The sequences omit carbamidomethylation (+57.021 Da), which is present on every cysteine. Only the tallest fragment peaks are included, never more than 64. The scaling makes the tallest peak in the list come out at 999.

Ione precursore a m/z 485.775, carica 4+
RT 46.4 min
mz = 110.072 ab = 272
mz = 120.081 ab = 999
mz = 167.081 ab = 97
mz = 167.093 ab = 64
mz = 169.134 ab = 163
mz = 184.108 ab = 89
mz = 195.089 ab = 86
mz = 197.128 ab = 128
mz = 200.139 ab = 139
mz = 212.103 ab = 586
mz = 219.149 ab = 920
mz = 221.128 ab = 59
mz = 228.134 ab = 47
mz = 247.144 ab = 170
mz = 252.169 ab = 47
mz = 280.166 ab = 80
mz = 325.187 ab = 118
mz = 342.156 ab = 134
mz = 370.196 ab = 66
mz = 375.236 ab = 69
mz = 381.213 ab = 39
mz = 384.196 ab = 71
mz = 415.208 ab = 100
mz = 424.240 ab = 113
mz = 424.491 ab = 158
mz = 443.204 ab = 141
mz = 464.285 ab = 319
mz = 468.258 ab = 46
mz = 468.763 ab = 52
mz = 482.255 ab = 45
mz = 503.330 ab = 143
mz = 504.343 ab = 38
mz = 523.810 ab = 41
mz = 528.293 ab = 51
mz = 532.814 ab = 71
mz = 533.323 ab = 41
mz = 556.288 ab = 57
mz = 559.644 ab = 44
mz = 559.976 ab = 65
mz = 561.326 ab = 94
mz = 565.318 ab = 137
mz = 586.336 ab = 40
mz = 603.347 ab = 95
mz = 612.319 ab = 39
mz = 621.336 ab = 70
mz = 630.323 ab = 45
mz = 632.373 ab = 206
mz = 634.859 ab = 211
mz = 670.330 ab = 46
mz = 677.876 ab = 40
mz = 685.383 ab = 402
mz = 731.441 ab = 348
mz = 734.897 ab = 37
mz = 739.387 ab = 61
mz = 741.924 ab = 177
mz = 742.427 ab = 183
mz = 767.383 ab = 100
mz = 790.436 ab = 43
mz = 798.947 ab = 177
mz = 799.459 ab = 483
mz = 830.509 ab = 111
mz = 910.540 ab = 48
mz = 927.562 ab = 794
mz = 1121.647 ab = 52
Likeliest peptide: FVPNITFGHPVVESLRK - very high
Molecular formula: C91H142N24O23; Calculated monoisotopic mass: 1939.0680 Da; Explained intensity: 80%; Bonds covered: 12 of 16; Order taken from the database: F1-V2, S14-K17
Marked peaks: [(110.072, "Imm-H"), (120.081, "Imm-F"), (167.093, "int. GH-CO"), (169.134, "int. VP-CO"), (184.108, "int. PN-CO"), (195.089, "int. GH"), (197.128, "int. VP"), (200.139, "y3-NH3^2+"), (212.103, "int. PN"), (219.149, "a2"), (228.134, "int. NI"), (247.144, "b2"), (252.169, "y4^2+"), (325.187, "int. PNI"), (342.156, "int. FGH"), (424.240, "y15^4+"), (424.491, "y15^4+ isotope"), (443.204, "int. TFGH"), (464.285, "y8^2+"), (503.330, "y4"), (523.810, "y9-H2O^2+"), (532.814, "y9^2+"), (561.326, "y10^2+"), (565.318, "y15^3+"), (630.323, "int. PNITFG"), (632.373, "y5"), (634.859, "y11^2+"), (685.383, "y12^2+"), (731.441, "y6"), (741.924, "y13^2+"), (742.427, "y13^2+ isotope"), (790.436, "y14-NH3^2+"), (798.947, "y14^2+"), (830.509, "y7"), (910.540, "y8-NH3"), (927.562, "y8"), (1121.647, "y10")]

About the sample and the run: The sample was taken from Homo sapiens. Dissociation method: HCD.